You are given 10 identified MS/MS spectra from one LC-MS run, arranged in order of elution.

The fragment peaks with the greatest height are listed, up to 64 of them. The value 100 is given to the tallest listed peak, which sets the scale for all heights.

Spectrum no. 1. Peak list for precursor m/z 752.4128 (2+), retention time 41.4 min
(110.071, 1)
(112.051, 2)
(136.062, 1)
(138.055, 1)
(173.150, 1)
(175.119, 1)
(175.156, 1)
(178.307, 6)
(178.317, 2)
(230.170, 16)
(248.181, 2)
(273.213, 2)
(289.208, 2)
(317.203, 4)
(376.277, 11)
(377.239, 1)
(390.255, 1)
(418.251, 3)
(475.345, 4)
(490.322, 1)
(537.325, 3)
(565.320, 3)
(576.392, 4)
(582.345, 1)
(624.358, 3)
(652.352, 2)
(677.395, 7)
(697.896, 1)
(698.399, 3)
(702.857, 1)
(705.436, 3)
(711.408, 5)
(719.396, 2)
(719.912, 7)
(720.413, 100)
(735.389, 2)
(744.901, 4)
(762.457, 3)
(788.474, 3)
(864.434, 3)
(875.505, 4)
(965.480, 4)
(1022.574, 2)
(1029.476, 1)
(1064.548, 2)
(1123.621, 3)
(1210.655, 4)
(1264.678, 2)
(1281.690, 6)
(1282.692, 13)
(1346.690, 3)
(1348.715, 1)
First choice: (+229.16)-STFSM(+15.99)ETVK(+229.16)
Probability correct: 99%
Measured neutral mass: 1502.811 Da
Peak labels: cleaved tag (230.170), a1 (289.208), b1 (317.203), y1 (376.277), a2 (390.255), b2 (418.251), y2 (475.345), a3 (537.325), b3 (565.320), y3 (576.392), a4 (624.358), b4 (652.352), y4 (705.436), p-CH4SO^2 (720.413), b5-CH4SO (735.389), y5-CH4SO (788.474), b6-CH4SO (864.434), y6-CH4SO (875.505), b7-CH4SO (965.480), y7-CH4SO (1022.574), b7 (1029.476), b8-CH4SO (1064.548), y8-CH4SO (1123.621)

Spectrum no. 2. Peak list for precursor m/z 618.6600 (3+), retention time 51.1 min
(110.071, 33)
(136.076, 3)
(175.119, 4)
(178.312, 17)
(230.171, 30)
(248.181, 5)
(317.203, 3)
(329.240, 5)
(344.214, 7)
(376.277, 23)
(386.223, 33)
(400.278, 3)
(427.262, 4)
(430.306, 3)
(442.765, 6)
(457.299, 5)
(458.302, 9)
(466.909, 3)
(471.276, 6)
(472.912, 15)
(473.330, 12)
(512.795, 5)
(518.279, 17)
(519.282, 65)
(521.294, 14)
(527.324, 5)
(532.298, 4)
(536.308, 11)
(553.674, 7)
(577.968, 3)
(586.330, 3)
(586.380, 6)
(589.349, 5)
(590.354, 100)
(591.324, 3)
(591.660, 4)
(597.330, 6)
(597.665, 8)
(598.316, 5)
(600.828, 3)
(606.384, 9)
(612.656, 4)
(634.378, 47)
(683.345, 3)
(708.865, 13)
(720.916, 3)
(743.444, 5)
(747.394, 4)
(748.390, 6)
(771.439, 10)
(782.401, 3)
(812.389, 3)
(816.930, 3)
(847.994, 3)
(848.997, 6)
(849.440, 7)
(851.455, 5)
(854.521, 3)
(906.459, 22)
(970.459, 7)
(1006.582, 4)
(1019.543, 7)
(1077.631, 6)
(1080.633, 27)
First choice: (+229.16)-AYGIHLGTEM(+15.99)C(+57.02)K(+229.16)
Probability correct: 99%
Measured neutral mass: 1852.958 Da
Peak labels: imm. H (110.071), imm. Y (136.076), cleaved tag (230.171), y1 (376.277), b5^2 (386.223), b6^2 (442.765), b7^2 (471.276), b8-H2O^2 (512.795), y2-NH3 (519.282), b3 (521.294), y2 (536.308), p-CH4SO^3 (597.330), p-CH4SO^3 isotope (597.665), a4 (606.384), p-H2O^3 (612.656), b4 (634.378), y3 (683.345), a5 (743.444), y4-CH4SO (748.390), b5 (771.439), y4 (812.389), y5-CH4SO (849.440), y6-CH4SO (906.459), y6 (970.459), y7-CH4SO (1019.543)

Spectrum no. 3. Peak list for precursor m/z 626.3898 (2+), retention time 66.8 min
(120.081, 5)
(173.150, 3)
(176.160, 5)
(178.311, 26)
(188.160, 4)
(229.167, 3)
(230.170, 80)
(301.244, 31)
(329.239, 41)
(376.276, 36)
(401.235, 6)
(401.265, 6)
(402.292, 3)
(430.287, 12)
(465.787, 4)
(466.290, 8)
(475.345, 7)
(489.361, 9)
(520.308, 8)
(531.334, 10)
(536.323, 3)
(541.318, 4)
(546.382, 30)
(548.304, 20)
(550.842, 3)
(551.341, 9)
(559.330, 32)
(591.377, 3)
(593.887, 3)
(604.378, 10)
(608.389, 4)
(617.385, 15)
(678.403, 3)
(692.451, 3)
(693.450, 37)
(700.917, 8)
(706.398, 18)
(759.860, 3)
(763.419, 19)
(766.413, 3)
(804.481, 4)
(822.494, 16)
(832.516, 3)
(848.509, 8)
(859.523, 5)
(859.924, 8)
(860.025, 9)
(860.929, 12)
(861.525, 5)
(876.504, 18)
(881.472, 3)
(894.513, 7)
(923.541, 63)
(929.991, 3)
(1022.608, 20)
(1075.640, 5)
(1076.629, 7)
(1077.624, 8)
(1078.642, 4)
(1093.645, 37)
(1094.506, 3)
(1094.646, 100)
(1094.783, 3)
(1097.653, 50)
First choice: (+229.16)-VTEFGLK(+229.16)
Probability correct: 99%
Measured neutral mass: 1250.765 Da
Peak labels: imm. F (120.081), cleaved tag (230.170), a1 (301.244), b1 (329.239), y1 (376.276), a2 (402.292), b2 (430.287), y2 (489.361), a3 (531.334), b3-H2O (541.318), y3 (546.382), b3 (559.330), p-H2O^2 (617.385), a4 (678.403), y4 (693.450), b4 (706.398), b5 (763.419), y5-H2O (804.481), y5 (822.494), a6 (848.509), b6 (876.504), y6 (923.541)

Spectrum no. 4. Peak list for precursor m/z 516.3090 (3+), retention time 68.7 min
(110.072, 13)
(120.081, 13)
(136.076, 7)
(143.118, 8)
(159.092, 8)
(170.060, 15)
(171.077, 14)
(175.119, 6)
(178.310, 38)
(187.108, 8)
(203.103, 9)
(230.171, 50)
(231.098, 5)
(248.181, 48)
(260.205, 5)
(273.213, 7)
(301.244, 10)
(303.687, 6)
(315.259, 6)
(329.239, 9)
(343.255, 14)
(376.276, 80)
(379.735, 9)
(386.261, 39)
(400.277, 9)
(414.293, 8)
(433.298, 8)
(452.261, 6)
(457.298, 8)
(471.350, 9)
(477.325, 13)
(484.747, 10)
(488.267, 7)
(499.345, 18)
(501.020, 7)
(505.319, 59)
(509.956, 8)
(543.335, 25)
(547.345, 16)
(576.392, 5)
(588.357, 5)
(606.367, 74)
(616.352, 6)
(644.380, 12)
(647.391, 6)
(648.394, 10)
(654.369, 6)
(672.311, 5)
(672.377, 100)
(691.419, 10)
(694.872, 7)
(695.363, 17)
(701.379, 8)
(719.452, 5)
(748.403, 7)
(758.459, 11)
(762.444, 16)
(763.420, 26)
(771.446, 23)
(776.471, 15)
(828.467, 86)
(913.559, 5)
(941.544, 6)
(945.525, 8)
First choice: (+229.16)-LAEEVGLTEK(+229.16)
Probability correct: 99%
Measured neutral mass: 1545.905 Da
Peak labels: internal TE-CO (203.103), cleaved tag (230.171), internal TE (231.098), y3^2 (303.687), a1 (315.259), b1 (343.255), y1 (376.276), y5-H2O^2 (379.735), b2 (414.293), y2 (505.319), b3 (543.335), y3-H2O (588.357), y3 (606.367), a4 (644.380), b4-H2O (654.369), b4 (672.377), y4 (719.452), y5-H2O (758.459), b5 (771.446), y5 (776.471), b6 (828.467), a7 (913.559), b7 (941.544)

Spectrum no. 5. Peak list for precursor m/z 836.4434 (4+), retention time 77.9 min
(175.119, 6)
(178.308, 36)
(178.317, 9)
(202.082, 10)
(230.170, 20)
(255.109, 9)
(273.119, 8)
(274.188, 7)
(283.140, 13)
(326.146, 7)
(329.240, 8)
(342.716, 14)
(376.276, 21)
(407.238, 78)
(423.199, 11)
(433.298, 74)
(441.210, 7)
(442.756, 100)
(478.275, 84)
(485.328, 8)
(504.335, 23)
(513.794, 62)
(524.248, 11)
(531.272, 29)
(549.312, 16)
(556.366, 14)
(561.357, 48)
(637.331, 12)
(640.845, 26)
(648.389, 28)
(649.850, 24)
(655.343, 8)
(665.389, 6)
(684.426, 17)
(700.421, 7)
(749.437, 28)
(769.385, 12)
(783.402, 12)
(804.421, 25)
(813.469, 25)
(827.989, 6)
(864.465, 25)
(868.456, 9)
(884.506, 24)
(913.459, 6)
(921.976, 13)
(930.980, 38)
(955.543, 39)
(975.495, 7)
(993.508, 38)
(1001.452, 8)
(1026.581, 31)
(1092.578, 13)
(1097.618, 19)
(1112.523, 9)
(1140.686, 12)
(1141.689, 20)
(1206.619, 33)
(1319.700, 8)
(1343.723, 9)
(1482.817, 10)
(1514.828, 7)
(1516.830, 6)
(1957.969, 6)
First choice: (+229.16)-ALAAQEAAAANSAIPGQGTTINVEDTSGAGK(+229.16)
Probability correct: 99%
Measured neutral mass: 3341.744 Da
Peak labels: internal NS (202.082), cleaved tag (230.170), internal ANS-H2O (255.109), internal ANS (273.119), internal PGQ (283.140), y1 (376.276), y2 (433.298), internal PGQGT (441.210), b3 (485.328), y3 (504.335), b4 (556.366), y4 (561.357), y5 (648.389), b5 (684.426), y6 (749.437), b6 (813.469), y7 (864.465), b7 (884.506), y17-H2O^2 (921.976), y17^2 (930.980), b8 (955.543), y8-H2O (975.495), y8 (993.508), b9 (1026.581), y9 (1092.578), b10 (1097.618), y10 (1206.619), y11 (1319.700), b14 (1482.817)

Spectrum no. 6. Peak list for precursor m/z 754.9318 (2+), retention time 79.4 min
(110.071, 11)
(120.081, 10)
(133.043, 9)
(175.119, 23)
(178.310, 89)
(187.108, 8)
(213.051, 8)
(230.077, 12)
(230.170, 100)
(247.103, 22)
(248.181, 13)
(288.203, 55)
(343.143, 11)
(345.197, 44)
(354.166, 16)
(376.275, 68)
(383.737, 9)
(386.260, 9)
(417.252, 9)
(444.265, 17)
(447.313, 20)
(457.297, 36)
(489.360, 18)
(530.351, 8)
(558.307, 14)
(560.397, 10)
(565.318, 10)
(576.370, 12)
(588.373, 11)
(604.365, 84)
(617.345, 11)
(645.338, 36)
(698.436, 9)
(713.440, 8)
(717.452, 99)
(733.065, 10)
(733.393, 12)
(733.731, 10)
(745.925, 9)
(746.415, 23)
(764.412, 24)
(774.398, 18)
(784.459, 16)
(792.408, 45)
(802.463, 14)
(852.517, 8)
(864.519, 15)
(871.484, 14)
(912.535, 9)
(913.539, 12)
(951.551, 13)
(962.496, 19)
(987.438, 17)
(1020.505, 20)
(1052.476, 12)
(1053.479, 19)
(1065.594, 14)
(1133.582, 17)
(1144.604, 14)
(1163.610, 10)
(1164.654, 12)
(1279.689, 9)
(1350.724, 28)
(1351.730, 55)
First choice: (+229.16)-DVNSFPMLK(+229.16)
Probability correct: 99%
Measured neutral mass: 1507.849 Da
Peak labels: imm. F (120.081), cleaved tag (230.170), b1 (345.197), y1 (376.275), b2 (444.265), y2 (489.360), b3 (558.307), a4 (617.345), b4 (645.338), y4 (717.452), p-H2O^2 (745.925), p-NH3^2 (746.415), a5 (764.412), b5-H2O (774.398), b5 (792.408), y5 (864.519), y6 (951.551), b7 (1020.505), y7 (1065.594), b8 (1133.582), y8 (1164.654)

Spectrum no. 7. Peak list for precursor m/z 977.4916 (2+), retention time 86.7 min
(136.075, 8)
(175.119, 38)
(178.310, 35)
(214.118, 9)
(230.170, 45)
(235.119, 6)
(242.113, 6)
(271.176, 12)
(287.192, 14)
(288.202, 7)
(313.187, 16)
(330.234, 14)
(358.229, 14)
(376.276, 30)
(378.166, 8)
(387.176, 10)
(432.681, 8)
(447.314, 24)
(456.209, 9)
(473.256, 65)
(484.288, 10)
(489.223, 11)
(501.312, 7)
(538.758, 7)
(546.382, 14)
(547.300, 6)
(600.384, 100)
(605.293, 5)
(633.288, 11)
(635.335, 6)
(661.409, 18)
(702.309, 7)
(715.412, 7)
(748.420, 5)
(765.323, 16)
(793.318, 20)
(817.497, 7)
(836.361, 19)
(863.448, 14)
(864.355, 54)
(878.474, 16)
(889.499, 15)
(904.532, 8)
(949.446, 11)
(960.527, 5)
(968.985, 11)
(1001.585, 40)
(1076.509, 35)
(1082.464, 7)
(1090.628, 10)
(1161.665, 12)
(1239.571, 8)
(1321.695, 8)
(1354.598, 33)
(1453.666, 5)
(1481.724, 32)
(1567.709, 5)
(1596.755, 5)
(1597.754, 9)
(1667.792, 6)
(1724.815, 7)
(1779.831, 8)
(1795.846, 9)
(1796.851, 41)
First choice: (+229.16)-GADC(+57.02)C(+57.02)ALVYDVNVLR
Probability correct: 99%
Measured neutral mass: 1952.969 Da
Peak labels: imm. Y (136.075), y1 (175.119), internal VN (214.118), cleaved tag (230.170), y2-NH3 (271.176), b1 (287.192), y2 (288.202), internal VNV (313.187), a2 (330.234), b2 (358.229), internal VYD (378.166), b3 (473.256), y4-NH3 (484.288), y4 (501.312), y5 (600.384), a4 (605.293), b4 (633.288), y6 (715.412), a5 (765.323), b5 (793.318), a6 (836.361), b6 (864.355), y7 (878.474), p-NH3^2 (968.985), b8 (1076.509), y9 (1090.628), y10 (1161.665), b9 (1239.571), y11 (1321.695), b10 (1354.598), b11 (1453.666), y12 (1481.724), b12 (1567.709), y13 (1596.755), y13 isotope (1597.754), y14 (1667.792)

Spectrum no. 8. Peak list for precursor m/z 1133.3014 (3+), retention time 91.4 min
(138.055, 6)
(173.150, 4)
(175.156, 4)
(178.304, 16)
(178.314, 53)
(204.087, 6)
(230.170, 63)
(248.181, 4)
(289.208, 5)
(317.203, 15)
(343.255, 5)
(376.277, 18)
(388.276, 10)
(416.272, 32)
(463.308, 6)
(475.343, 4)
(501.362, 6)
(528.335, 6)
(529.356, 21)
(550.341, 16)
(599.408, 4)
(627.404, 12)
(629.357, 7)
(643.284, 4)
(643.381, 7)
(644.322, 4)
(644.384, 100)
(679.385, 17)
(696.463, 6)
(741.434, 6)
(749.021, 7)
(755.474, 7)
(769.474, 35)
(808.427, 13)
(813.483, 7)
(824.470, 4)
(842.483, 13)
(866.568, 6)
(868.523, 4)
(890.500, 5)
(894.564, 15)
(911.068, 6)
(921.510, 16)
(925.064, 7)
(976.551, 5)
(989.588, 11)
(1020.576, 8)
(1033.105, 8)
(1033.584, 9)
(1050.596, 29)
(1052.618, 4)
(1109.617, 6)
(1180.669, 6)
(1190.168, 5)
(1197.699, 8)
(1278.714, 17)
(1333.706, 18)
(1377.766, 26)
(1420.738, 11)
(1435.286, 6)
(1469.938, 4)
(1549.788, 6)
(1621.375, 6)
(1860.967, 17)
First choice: (+229.16)-SVIDPTPLQK(+229.16)PTLESPSEVLEESSK(+229.16)
Probability correct: 99%
Measured neutral mass: 3396.882 Da
Peak labels: cleaved tag (230.170), a1 (289.208), b1 (317.203), y1 (376.277), a2 (388.276), b2 (416.272), y2 (463.308), a3 (501.362), b3 (529.356), y3 (550.341), internal LQK(+229.16) (599.408), b4 (644.384), y4 (679.385), internal PLQK(+229.16) (696.463), b5 (741.434), b10^2 (769.474), y5 (808.427), b6-H2O (824.470), b6 (842.483), b12^2 (868.523), internal PTPLQK(+229.16) (894.564), y6 (921.510), b13^2 (925.064), b14^2 (989.588), y7 (1020.576), b15^2 (1033.105), b8 (1052.618), y16^2 (1109.617), y19^2 (1278.714), y10 (1333.706), y21^2 (1377.766), y11 (1420.738), y22^2 (1435.286), y12 (1549.788), y15 (1860.967)

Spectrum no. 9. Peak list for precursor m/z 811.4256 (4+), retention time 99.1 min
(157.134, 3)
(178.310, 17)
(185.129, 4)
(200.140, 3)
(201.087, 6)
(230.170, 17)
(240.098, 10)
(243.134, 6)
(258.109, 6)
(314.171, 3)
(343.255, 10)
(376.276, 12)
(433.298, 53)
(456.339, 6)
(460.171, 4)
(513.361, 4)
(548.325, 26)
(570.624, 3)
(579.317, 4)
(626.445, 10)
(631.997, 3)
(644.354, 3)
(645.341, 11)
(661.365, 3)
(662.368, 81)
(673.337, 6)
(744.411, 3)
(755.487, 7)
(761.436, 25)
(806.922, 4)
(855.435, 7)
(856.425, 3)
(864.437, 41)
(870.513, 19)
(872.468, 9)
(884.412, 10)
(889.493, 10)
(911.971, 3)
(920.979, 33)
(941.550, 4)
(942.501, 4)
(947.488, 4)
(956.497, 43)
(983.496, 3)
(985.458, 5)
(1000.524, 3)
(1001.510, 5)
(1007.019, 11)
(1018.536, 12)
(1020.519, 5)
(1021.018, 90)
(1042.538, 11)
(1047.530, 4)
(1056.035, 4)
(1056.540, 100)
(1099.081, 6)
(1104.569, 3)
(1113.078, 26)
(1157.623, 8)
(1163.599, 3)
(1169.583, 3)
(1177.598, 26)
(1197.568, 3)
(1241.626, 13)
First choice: (+229.16)-LLGIEDADTPSRDDLAEALEQVNDGK(+229.16)
Probability correct: 99%
Measured neutral mass: 3241.673 Da
Peak labels: internal LA-CO (157.134), internal LA (185.129), internal AE (201.087), cleaved tag (230.170), internal EQ-H2O (240.098), internal IE (243.134), internal EQ (258.109), internal LAE (314.171), b1 (343.255), y1 (376.276), y2 (433.298), b2 (456.339), b3 (513.361), y3 (548.325), b4 (626.445), y4-H2O (644.354), y4-NH3 (645.341), y4 (662.368), y5-NH3 (744.411), b5 (755.487), y5 (761.436), b13^2 (806.922), b14-H2O^2 (855.435), b14^2 (864.437), b6 (870.513), y6-NH3 (872.468), y6 (889.493), b15-H2O^2 (911.971), b15^2 (920.979), b7 (941.550), b16-H2O^2 (947.488), b16^2 (956.497), y7-H2O (1000.524), y7-NH3 (1001.510), y7 (1018.536), b17^2 (1021.018), b18-H2O^2 (1047.530), b18^2 (1056.540), b19-NH3^2 (1104.569), b19^2 (1113.078), b9 (1157.623), b20^2 (1177.598), b21^2 (1241.626)

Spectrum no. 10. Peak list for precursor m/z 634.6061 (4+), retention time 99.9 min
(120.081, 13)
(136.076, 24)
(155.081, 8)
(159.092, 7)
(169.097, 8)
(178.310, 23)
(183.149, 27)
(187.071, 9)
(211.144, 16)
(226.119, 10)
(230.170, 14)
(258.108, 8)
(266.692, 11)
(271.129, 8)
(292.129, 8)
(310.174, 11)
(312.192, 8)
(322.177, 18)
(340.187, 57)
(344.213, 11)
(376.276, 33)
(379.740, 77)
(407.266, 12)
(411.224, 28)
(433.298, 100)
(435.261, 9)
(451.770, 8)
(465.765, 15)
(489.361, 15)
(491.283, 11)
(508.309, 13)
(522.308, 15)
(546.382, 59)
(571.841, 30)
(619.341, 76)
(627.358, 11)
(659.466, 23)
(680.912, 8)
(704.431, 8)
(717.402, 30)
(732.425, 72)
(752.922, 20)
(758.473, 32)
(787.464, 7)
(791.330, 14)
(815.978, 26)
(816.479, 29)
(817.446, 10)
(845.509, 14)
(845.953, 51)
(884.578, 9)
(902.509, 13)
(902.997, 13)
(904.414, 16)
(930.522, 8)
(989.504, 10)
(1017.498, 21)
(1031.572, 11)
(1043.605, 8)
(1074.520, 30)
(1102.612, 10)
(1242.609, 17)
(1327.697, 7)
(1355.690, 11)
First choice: (+229.16)-NFQILGEAYQVLGDPEK(+229.16)R
Probability correct: 99%
Measured neutral mass: 2534.395 Da
Peak labels: imm. F (120.081), imm. Y (136.076), internal GE (187.071), cleaved tag (230.170), internal GEA (258.108), y2^2 (266.692), internal YQ (292.129), b1 (344.213), y4^2 (379.740), y6^2 (465.765), b2 (491.283), y7^2 (522.308), y8^2 (571.841), b3 (619.341), y9-NH3^2 (627.358), a4 (704.431), y10^2 (717.402), b4 (732.425), y11^2 (752.922), y4 (758.473), y12^2 (817.446), b5 (845.509), y13^2 (845.953), y6 (930.522), b7 (1031.572), y7 (1043.605), b8 (1102.612)

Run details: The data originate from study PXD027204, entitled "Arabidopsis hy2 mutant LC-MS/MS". The origin of the sample is Arabidopsis thaliana. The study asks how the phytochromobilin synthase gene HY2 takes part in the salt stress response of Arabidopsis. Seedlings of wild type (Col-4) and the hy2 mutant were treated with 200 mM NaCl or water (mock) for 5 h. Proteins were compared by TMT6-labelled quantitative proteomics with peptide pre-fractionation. Sample conditions: strain: Col-4; material: seedlings; genotype: wild type; medium: half-strength Murashige and Skoog, 1% sucrose, agar; fraction: 5. Digestion protease: trypsin. Precursors were fragmented using HCD; instrument: Orbitrap Fusion Lumos.